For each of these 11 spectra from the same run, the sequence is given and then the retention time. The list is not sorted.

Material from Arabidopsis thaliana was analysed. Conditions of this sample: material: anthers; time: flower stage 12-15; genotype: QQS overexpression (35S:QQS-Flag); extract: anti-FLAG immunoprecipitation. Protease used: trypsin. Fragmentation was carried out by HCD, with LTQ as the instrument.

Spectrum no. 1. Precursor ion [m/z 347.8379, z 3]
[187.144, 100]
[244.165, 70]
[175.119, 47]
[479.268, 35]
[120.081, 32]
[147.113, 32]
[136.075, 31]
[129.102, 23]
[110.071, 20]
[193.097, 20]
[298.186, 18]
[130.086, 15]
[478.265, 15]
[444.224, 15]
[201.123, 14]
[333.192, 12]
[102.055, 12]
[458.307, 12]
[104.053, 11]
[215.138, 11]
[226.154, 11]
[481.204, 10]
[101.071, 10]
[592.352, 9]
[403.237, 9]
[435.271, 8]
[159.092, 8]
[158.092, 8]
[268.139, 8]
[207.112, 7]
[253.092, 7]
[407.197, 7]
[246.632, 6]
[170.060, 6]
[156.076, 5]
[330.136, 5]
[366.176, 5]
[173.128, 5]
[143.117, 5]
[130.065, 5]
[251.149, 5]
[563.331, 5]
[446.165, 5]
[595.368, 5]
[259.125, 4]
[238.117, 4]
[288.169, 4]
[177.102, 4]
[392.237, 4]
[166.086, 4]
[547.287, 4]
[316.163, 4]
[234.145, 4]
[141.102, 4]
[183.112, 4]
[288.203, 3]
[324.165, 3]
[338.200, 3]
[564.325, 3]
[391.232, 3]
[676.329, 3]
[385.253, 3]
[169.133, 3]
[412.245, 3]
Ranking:
1) DLHDVEWK, secure
Annotation:
ion	m/z
E immonium	102.055
H immonium	110.071
y(1)-H2O	129.102
y(1)-NH3	130.086
y(1)	147.113
W immonium	159.092
a(2)	201.123
y(2)-NH3	316.163
y(2)	333.192
b(3)	366.176
y(6)(2+)	407.197
y(3)-H2O	444.224
b(4)	481.204
y(5)	676.329
Eluted at 21.0 min

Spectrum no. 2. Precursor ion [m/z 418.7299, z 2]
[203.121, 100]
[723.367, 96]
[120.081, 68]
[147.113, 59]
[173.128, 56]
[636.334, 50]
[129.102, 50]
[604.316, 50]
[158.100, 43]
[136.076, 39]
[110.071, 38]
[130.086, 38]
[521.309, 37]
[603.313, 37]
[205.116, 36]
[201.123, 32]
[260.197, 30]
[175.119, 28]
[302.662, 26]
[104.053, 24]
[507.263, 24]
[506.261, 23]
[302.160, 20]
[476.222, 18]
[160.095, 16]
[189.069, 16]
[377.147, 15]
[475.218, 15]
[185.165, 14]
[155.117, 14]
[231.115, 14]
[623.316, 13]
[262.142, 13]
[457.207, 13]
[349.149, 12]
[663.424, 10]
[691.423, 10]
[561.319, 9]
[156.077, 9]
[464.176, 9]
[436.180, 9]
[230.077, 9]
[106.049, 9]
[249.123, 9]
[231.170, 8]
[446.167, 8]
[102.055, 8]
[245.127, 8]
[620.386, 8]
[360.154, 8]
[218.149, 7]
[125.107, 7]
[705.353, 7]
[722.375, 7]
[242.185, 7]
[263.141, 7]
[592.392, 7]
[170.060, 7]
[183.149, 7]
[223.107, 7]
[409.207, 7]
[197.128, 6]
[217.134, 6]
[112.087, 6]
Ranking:
1) LSDGGFLK, secure
Annotation:
ion	m/z
F immonium	120.081
y(1)-H2O	129.102
y(1)-NH3	130.086
y(1)	147.113
a(2)	173.128
b(2)	201.123
DGG internal	230.077
y(2)-H2O	242.185
y(2)	260.197
DGGF internal	377.147
y(5)	521.309
y(6)	636.334
y(7)-H2O	705.353
y(7)	723.367
Eluted at 22.1 min

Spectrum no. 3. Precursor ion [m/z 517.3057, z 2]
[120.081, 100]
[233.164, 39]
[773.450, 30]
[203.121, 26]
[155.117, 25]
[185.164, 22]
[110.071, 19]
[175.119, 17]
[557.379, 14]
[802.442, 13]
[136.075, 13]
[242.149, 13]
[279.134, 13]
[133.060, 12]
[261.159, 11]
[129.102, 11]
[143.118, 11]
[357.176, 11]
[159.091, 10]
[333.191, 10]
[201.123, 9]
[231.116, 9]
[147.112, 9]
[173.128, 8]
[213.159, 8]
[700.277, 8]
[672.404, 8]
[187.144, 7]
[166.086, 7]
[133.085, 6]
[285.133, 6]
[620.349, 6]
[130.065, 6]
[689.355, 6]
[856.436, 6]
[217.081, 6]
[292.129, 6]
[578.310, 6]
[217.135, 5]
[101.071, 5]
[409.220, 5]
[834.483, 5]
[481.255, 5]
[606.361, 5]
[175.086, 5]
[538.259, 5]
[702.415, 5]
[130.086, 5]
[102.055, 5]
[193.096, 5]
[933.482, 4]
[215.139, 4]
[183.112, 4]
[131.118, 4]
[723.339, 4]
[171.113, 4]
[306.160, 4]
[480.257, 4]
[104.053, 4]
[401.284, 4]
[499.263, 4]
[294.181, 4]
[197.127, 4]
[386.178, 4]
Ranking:
1) FLTDGVLIR, secure
Annotation:
ion	m/z
F immonium	120.081
y(1)	175.119
a(2)	233.164
b(2)	261.159
y(3)	401.284
y(5)	557.379
y(6)	672.404
y(7)	773.450
Eluted at 40.9 min

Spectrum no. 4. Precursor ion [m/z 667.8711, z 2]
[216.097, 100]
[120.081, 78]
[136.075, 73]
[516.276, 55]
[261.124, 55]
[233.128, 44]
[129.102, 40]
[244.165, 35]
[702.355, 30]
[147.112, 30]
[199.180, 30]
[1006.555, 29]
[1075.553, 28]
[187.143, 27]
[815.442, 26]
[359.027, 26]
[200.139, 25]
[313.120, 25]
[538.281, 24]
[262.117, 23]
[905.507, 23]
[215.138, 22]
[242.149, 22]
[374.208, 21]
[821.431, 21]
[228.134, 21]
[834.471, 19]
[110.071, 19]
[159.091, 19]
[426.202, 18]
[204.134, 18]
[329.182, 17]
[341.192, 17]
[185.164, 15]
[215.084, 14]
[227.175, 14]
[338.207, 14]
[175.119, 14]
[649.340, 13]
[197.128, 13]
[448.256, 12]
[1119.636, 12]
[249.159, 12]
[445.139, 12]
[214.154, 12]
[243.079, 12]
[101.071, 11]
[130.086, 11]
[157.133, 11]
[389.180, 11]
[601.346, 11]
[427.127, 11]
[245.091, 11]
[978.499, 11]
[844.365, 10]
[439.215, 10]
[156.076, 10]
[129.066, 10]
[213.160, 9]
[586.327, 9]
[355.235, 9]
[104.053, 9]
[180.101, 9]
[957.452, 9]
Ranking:
1) TNLTASSIVGFPK, secure
Annotation:
ion	m/z
F immonium	120.081
y(1)-H2O	129.102
y(1)-NH3	130.086
y(1)	147.112
b(2)	216.097
y(2)	244.165
b(3)	329.182
y(3)-NH3	374.208
y(4)	448.256
y(8)	834.471
y(9)	905.507
y(10)	1006.555
y(11)	1119.636
Probably mixed in: FNPYLWPSGQK (2+), giving b(2) 262.117, y(5) 516.276, y(6) 702.355, y(7) 815.442, y(8) 978.499, y(9) 1075.553
Eluted at 40.2 min

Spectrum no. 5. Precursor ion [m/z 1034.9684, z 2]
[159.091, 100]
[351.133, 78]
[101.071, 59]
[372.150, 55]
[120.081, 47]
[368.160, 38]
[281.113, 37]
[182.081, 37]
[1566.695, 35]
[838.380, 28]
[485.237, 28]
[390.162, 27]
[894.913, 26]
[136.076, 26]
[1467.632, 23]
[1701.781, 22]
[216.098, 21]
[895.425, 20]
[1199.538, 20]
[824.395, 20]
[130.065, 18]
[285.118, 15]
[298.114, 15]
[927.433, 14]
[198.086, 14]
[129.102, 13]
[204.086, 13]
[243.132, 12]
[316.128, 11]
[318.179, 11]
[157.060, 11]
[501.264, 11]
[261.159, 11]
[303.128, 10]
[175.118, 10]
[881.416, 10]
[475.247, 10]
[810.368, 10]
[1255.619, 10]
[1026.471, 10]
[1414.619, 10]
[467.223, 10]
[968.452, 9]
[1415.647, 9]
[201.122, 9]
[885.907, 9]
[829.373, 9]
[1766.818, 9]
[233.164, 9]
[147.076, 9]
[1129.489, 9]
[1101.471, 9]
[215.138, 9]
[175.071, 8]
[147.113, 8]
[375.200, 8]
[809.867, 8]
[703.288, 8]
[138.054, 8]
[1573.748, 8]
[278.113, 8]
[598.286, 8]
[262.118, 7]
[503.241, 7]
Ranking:
1) KKDEPAEESDGDLGFGLFD, secure
Annotation:
ion	m/z
F immonium	120.081
y(2)	281.113
b(4)	501.264
y(5)	598.286
b(15)(2+)	809.867
b(15)(2+) M+1	810.368
b(16)-H2O(2+)	829.373
b(16)(2+)	838.380
b(17)-H2O(2+)	885.907
b(17)(2+)	894.913
b(8)	927.433
b(18)(2+)	968.452
precursor-NH3(2+)	1026.471
b(10)	1129.489
b(13)	1414.619
Eluted at 46.8 min

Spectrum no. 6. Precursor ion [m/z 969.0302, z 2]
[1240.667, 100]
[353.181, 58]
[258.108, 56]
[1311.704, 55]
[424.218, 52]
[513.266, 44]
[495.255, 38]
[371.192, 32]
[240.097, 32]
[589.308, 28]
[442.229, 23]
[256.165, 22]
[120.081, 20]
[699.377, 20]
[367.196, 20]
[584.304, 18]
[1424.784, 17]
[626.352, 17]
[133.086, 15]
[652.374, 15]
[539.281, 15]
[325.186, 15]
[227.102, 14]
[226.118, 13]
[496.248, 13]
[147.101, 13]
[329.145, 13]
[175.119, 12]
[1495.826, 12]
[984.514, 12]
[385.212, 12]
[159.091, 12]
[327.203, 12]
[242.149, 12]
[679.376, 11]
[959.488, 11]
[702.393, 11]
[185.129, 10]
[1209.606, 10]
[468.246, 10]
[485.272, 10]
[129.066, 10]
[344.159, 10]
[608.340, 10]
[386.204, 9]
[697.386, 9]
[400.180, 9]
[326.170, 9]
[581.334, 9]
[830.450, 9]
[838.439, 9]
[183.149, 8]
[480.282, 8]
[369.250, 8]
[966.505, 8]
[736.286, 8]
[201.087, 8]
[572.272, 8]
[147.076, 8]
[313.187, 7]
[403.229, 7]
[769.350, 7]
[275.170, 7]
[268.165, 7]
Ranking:
1) EQLAAIAPALEQLWQQK, secure
Annotation:
ion	m/z
W immonium	159.091
LA internal	185.129
b(2)-H2O	240.097
QL internal	242.149
LAA internal	256.165
b(2)	258.108
y(2)	275.170
QLA internal	313.187
AAIA internal	327.203
b(3)-H2O	353.181
LAAI internal	369.250
b(3)	371.192
y(3)-NH3	386.204
y(3)	403.229
b(4)-H2O	424.218
b(4)	442.229
a(5)	485.272
b(5)-H2O	495.255
b(5)	513.266
PALEQ internal	539.281
y(4)	589.308
b(6)-H2O	608.340
b(6)	626.352
b(7)-H2O	679.376
b(7)	697.386
y(5)	702.393
y(6)	830.450
y(7)	959.488
y(10)	1240.667
y(11)	1311.704
y(12)	1424.784
y(13)	1495.826
Eluted at 54.4 min

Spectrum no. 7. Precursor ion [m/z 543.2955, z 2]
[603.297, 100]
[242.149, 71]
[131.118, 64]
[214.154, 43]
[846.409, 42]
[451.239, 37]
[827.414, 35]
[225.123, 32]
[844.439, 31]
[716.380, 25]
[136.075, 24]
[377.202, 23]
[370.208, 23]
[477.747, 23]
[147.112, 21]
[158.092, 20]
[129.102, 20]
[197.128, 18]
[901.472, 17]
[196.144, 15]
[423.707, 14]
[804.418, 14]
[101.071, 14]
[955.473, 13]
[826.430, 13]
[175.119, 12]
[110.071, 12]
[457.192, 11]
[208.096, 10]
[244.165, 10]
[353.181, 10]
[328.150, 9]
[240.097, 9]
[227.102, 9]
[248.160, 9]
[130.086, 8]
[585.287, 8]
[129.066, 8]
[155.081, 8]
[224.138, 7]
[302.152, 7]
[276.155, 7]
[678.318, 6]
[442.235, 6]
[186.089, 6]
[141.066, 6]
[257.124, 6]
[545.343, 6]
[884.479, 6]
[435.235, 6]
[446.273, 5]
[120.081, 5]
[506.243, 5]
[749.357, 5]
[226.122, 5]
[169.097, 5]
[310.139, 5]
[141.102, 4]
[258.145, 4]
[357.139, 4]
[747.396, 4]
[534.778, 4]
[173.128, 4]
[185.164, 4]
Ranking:
1) LQQLPETEK, secure
Annotation:
ion	m/z
Q immonium	101.071
y(1)-H2O	129.102
y(1)-NH3	130.086
y(1)	147.112
a(2)	214.154
b(2)-H2O	224.138
b(2)-NH3	225.123
PE internal	227.102
b(2)	242.149
QQ internal	257.124
y(2)-H2O	258.145
y(2)	276.155
y(5)(2+)	302.152
PET-H2O internal	310.139
PET internal	328.150
b(3)-NH3	353.181
b(3)	370.208
y(3)	377.202
PETE internal	457.192
y(8)-H2O(2+)	477.747
y(4)	506.243
precursor-NH3(2+)	534.778
y(5)-H2O	585.287
y(5)	603.297
y(6)	716.380
y(7)-H2O	826.430
y(7)-NH3	827.414
y(7)	844.439
y(8)-NH3	955.473
Eluted at 14.0 min

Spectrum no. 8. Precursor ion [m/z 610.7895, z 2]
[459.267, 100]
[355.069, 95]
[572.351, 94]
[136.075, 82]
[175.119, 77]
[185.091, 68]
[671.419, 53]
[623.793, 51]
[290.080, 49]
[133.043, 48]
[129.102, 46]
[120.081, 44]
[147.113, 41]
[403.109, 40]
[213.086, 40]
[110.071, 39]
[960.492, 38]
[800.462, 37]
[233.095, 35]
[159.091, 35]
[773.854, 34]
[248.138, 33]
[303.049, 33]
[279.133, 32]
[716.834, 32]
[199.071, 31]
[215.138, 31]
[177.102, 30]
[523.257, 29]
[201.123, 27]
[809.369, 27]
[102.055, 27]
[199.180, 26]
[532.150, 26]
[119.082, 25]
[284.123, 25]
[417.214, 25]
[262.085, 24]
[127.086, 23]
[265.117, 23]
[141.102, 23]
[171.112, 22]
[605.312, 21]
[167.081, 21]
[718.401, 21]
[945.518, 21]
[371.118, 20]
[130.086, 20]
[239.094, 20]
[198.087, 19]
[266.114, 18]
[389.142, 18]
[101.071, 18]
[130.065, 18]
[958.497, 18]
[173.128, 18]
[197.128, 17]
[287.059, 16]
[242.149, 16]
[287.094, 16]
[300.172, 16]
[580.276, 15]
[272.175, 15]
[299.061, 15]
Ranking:
1) EMC[+57.0215]EVLGGGLR, secure
Annotation:
ion	m/z
a(1)	102.055
C(cam) immonium	133.043
y(1)	175.119
a(2)	233.095
b(3)-H2O	403.109
y(5)	459.267
b(4)-H2O	532.150
y(6)	572.351
y(7)	671.419
y(8)	800.462
y(9)	960.492
Eluted at 29.5 min

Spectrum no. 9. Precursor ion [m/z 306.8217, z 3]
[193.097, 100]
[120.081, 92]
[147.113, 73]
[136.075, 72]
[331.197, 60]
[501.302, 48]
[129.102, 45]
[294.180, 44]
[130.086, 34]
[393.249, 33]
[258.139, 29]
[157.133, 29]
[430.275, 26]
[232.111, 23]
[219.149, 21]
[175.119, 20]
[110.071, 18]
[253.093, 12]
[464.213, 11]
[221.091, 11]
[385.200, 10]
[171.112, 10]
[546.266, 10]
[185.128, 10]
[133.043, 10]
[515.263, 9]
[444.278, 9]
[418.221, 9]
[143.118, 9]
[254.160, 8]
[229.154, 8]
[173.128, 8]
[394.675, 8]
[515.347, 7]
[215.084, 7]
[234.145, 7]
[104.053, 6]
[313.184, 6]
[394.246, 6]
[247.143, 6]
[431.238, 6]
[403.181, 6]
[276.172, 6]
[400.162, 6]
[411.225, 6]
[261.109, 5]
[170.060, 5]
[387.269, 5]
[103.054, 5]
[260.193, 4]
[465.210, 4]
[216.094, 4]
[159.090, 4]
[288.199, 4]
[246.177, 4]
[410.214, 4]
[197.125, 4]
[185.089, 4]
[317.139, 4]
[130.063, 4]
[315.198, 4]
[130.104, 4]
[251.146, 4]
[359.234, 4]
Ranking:
1) IC[+57.0215]VDHFK, probable
Annotation:
ion	m/z
H immonium	110.071
F immonium	120.081
y(1)-H2O	129.102
y(1)-NH3	130.086
y(1)-H2O M+1	130.104
C(cam) immonium	133.043
y(1)	147.113
y(2)-H2O	276.172
y(2)	294.180
y(6)-NH3(2+)	394.675
DHF internal	400.162
y(6)(2+)	403.181
y(3)	431.238
y(4)	546.266
Eluted at 14.1 min

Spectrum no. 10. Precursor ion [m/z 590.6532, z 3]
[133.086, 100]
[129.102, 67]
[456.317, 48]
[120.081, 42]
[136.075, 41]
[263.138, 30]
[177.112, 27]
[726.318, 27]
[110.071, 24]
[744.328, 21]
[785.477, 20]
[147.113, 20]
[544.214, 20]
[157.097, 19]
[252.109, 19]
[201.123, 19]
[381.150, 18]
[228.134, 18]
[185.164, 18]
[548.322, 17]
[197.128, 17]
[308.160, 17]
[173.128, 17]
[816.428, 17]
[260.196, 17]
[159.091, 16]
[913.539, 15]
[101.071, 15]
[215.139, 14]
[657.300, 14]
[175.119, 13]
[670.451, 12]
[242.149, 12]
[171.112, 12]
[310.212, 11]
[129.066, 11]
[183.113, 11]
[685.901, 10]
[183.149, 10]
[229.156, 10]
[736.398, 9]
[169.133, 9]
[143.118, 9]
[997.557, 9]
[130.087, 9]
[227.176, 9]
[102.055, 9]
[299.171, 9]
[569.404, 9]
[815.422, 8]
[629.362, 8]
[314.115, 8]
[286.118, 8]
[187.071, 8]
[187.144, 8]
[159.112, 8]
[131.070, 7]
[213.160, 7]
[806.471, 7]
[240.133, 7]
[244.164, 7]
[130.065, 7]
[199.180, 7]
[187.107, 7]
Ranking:
1) NHEYISLGADTLPVLK, secure
Annotation:
ion	m/z
E immonium	102.055
H immonium	110.071
y(1)-H2O	129.102
y(1)-NH3	130.087
Y immonium	136.075
y(1)	147.113
LGA internal	242.149
b(2)	252.109
y(2)	260.196
LPV internal	310.212
b(3)	381.150
y(4)	456.317
b(4)	544.214
y(11)-H2O(2+)	548.322
y(5)	569.404
b(5)	657.300
y(6)	670.451
b(6)-H2O	726.318
b(6)	744.328
y(7)	785.477
y(9)	913.539
Eluted at 47.8 min

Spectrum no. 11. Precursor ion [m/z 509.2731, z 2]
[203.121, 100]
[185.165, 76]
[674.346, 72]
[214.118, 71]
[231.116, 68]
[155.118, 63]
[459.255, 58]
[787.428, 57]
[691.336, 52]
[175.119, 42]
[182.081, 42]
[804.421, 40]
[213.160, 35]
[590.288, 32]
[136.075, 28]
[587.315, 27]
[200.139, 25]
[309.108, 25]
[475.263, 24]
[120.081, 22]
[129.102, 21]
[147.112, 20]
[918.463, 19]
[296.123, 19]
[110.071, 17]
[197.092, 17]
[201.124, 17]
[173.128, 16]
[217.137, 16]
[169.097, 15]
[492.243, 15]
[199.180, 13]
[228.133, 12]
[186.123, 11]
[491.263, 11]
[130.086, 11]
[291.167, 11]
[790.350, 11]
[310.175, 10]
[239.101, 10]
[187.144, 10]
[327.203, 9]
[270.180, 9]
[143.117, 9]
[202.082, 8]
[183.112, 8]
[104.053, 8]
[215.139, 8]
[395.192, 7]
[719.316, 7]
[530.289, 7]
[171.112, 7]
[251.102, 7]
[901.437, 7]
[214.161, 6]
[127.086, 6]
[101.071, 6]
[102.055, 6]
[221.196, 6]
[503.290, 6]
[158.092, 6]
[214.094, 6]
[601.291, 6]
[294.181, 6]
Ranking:
1) VMISGAPASGK, secure
Annotation:
ion	m/z
M immonium	104.053
y(1)-H2O	129.102
y(1)-NH3	130.086
y(1)	147.112
y(2)-H2O	186.123
a(2)	203.121
b(2)	231.116
y(3)	291.167
y(5)	459.255
y(6)	530.289
y(7)	587.315
y(8)	674.346
y(9)	787.428
y(10)-NH3	901.437
y(10)	918.463
Eluted at 13.6 min